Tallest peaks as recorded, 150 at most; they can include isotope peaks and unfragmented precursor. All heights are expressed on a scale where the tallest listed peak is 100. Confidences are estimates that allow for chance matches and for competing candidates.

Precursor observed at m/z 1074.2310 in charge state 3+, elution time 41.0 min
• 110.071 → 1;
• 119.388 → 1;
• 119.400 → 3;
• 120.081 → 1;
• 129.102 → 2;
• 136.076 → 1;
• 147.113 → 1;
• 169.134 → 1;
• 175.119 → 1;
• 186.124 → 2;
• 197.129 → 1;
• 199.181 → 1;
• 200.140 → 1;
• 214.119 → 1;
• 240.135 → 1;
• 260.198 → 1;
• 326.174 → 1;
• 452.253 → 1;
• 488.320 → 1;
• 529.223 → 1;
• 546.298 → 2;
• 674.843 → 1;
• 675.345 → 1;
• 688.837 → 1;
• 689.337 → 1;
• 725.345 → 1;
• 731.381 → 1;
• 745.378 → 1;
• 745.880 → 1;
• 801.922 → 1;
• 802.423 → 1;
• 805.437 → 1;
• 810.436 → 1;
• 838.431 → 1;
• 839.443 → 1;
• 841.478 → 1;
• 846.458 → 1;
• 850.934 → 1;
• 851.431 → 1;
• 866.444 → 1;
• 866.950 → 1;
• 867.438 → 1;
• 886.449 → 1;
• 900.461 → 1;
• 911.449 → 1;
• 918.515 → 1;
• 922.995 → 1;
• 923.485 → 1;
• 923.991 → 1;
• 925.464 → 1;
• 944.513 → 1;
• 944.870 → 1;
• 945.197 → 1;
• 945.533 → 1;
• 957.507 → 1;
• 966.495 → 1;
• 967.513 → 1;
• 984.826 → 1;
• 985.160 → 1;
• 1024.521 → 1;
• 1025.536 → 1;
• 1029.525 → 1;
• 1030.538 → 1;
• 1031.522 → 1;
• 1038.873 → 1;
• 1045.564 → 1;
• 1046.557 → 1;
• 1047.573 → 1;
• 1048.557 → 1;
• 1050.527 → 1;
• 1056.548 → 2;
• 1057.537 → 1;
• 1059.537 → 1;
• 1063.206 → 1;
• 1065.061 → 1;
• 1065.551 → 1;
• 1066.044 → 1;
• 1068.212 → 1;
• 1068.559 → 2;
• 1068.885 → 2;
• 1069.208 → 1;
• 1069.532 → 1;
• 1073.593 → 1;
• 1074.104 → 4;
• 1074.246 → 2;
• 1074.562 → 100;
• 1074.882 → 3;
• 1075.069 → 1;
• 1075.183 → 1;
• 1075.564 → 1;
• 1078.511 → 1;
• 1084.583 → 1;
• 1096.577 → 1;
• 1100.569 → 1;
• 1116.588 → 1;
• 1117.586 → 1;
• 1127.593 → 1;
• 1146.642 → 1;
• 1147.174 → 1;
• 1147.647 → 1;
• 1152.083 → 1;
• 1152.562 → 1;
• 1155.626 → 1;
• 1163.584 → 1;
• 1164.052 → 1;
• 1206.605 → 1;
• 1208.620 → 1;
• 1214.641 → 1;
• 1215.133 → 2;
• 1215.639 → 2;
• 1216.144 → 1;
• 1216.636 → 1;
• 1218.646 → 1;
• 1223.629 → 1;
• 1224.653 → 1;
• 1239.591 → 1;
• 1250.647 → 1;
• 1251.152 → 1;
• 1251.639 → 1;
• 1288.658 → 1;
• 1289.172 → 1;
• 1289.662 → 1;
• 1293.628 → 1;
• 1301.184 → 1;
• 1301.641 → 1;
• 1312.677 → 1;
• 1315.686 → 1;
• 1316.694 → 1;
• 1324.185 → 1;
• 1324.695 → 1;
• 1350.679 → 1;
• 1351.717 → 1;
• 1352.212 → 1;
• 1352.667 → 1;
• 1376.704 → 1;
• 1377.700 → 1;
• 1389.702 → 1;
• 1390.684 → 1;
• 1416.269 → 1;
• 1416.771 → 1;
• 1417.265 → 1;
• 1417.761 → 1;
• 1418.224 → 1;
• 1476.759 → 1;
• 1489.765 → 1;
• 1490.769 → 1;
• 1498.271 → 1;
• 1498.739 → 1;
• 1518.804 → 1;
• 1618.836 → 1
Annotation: y1 +K 147.113; y2 +L 260.198; y7 805.437; y8 +I 918.515; y9 +E 1047.573; y12 +SNQ 1376.704; y14 +EL 1618.836; y18(2+) 1048.557; y20(2+) +IT 1155.626; y22(2+) +HE 1288.658; y23(2+) +A 1324.185; y24(2+) +M 1389.702; b8 911.449; b9 +I 1024.521; b11 +TN 1239.591; b12(2+) +H 688.837; b13 +L 1489.765; b13(2+) 745.378; b14(2+) +I 801.922; b15(2+) +E 866.444; b16(2+) +L 922.995; b17(2+) +S 966.495; b20(2+) +NQE 1152.083; b21(2+) +I 1208.620; y1-H2O 129.102; y9-NH3 1030.538; y23-NH3(2+) 1315.686; b17-H2O(2+) 957.507; a2 199.181; p-H2O(3+) 1068.212; p-NH3(3+) 1068.559; immonium H 110.071; b12(2+) M+1 689.337; b13(2+) M+1 745.880; b14(2+) M+1 802.423; b15(2+) M+1 866.950; p-NH3(3+) M+1 1068.885; y23(2+) M+1 1324.695; y12 M+1 1377.700; b13 M+1 1490.769
Ranking: {"IIDTMAHEITNHLIELSNQEISDSQKLK": "very high, 99%"}
Elemental formula: C138H230N38O48S | Calculated monoisotopic mass: 3219.6445 Da | Error: +8.3 ppm | Share of listed intensity explained: 13% | Cleavages seen: 18 of 27 | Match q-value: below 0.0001 | Protein: Na+/Pi-cotransporter related protein (MMP0666, Q6LZG3) | Position in protein: 379-406 | Precursor neutral mass: 3219.671 Da

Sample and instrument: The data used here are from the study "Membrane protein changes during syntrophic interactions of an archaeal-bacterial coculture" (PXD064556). Organisms in this study: Nitratidesulfovibrio vulgaris str. Hildenborough and Methanococcus maripaludis S2. Conditions of this sample: treatment: monoculture; material: whole cells; medium: CCMA medium, anaerobic, 37 °C; time: stationary phase. Digestion of the proteins employed trypsin. Measured on Orbitrap Exploris 480 (HCD).